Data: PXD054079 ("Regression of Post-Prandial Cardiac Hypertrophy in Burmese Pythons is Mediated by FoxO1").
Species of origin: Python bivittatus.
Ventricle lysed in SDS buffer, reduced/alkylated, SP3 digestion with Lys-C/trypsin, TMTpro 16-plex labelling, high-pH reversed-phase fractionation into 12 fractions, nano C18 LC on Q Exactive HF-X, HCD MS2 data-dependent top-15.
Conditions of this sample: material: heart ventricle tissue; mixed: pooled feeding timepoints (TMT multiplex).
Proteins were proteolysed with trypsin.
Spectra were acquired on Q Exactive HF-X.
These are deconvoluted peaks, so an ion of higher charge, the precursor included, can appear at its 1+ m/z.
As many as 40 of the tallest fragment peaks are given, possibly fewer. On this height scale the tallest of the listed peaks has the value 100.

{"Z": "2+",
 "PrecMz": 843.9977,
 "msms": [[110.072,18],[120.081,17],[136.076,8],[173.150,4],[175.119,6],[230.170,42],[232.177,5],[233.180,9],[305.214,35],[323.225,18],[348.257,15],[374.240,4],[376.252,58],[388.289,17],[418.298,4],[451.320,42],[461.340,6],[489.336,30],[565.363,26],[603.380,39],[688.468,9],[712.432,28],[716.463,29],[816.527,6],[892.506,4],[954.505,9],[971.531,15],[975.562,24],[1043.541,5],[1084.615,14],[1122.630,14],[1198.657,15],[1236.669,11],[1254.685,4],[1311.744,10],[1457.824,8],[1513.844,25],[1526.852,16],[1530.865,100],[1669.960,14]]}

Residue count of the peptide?
The peptide has 9 residues.

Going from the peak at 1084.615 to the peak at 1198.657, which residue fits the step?
Peak-to-peak difference 114.042; matches asparagine (N), residue mass 114.043.

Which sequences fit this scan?
(tmtpro)-AINLQMFNK(tmtpro)
Estimated probability: 99%
Alternatives: none

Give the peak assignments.
y1 +K(tmtpro) = 451.32 | y2 +N = 565.36 | y3 +F = 712.43 | y5 +QM = 971.53 | y6 +L = 1084.62 | y7 +N = 1198.66 | y8 +I = 1311.74 | b1 +(tmtpro)-A = 376.25 | b2 +I = 489.34 | b3 +N = 603.38 | b4 +L = 716.46 | b6 +QM = 975.56 | b7 +F = 1122.63 | b8 +N = 1236.67 | y5-NH3 = 954.51 | a1 = 348.26 | a2 = 461.34 | a4 = 688.47 | immonium F = 120.08 | whole tag = 305.21